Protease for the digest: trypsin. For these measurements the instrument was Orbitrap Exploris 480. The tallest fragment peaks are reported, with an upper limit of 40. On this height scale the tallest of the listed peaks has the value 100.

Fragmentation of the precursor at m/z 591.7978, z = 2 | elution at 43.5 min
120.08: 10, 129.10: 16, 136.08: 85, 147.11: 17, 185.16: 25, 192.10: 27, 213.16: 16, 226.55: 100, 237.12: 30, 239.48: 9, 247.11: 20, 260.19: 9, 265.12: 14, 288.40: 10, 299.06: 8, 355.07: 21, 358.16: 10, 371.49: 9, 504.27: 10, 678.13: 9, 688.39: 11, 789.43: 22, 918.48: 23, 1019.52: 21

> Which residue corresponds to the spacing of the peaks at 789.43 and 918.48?
The separation is 129.05, consistent with glutamate (E) at residue mass 129.04.

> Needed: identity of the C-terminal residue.
Lysine, written K.

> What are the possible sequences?
YTETALDEIK
Probability correct: 99%

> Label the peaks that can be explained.
m/z 147.11: y1
m/z 260.19: y2
m/z 504.27: y4
m/z 688.39: y6
m/z 789.43: y7
m/z 918.48: y8
m/z 1019.52: y9
m/z 265.12: b2
m/z 129.10: y1-H2O
m/z 247.11: b2-H2O
m/z 237.12: a2
m/z 358.16: internal LDE
m/z 136.08: imm. Y

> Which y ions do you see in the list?
y1, y2, y4, y6, y7, y8 and y9.

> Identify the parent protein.
non-specific serine/threonine protein kinase (DAEQUDRAFT_695218, A0A165N9F2, Daedalea quercina), residues 82 to 91; it is shared, with other genes numbering 1.